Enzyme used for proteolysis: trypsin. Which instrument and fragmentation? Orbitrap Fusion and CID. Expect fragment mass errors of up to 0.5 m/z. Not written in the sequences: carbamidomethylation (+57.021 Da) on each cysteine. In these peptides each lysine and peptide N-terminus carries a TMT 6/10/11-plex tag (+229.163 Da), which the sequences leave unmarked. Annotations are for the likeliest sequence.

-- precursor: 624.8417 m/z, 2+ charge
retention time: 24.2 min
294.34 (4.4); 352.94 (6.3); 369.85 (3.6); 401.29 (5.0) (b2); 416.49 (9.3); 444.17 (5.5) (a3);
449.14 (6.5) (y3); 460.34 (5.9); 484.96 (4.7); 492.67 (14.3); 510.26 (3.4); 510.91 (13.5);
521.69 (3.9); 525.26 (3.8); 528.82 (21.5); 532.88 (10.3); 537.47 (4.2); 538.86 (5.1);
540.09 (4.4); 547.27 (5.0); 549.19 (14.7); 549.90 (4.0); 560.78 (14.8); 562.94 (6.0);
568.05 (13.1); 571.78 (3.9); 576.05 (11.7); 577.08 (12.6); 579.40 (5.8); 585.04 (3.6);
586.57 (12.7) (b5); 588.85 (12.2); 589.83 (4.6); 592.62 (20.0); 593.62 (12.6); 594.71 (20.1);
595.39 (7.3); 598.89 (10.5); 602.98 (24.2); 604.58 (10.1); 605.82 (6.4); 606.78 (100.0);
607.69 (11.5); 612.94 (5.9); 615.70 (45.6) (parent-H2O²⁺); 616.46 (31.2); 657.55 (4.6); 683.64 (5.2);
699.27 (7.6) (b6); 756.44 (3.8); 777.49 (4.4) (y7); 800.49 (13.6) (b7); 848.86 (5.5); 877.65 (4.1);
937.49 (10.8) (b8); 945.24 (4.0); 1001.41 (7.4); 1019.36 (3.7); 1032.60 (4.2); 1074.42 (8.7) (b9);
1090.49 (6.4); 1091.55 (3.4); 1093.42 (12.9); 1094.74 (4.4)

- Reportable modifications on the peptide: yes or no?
  Nope.

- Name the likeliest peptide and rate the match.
  GNAGGLTHHR
Assignment confidence: confident, 99%

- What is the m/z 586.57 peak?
  The peak at m/z 586.57 is b5: the first 5 residues (GNAGG), charge 1+.

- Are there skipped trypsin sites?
  Count: 0.